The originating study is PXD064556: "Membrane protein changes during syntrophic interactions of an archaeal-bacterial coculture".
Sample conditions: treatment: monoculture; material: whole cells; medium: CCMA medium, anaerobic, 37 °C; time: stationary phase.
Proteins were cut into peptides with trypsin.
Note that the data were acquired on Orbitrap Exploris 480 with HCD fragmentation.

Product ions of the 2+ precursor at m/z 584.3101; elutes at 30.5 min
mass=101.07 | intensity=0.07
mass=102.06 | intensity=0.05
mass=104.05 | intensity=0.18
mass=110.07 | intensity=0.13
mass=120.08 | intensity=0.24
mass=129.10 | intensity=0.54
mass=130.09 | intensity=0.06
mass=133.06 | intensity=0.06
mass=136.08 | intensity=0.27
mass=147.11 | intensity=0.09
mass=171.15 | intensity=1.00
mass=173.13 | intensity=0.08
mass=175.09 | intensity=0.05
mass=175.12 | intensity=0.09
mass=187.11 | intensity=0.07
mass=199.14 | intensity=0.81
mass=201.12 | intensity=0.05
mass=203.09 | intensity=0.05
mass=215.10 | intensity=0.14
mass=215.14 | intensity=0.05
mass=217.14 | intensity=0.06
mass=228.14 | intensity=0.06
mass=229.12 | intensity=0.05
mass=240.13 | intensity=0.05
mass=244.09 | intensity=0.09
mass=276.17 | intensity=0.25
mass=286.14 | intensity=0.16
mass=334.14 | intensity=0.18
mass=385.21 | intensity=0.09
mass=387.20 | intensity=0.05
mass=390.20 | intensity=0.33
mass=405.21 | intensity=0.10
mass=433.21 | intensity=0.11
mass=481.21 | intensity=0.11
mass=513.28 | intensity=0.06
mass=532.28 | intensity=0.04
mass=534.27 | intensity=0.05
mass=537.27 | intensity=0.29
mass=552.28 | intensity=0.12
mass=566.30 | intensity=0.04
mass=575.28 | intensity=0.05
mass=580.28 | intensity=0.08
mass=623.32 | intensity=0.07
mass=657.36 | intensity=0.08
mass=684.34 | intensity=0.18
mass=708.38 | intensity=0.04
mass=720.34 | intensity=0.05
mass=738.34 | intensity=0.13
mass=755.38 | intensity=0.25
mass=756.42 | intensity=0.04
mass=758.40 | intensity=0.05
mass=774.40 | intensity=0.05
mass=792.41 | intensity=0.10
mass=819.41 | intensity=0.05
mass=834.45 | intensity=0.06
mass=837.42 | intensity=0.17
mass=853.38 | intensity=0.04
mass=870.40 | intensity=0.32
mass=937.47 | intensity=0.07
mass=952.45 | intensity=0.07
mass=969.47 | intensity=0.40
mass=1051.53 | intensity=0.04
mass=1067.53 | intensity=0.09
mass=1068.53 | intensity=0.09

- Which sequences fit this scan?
  VVVDAFFKEN - confident, 99%

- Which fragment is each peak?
  imm. E 102.06
imm. F 120.08
y1 133.06
a2 171.15
int. VD-CO 187.11
b2 199.14
int. VD 215.10
y2-H2O 244.09
int. FK 276.17
int. VDA 286.14
int. DAF 334.14
int. VVDA 385.21
int. FKE-H2O 387.20
y3 390.20
int. FKE 405.21
int. VDAF 433.21
int. DAFF 481.21
y4 537.27
int. FFKE 552.28
y5 684.34
y6-NH3 738.34
y6 755.38
y7-NH3 853.38
y7 870.40
y8-NH3 952.45
y8 969.47
y9 1068.53

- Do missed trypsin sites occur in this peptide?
  The missed-cleavage count is 1, with no cut after K8.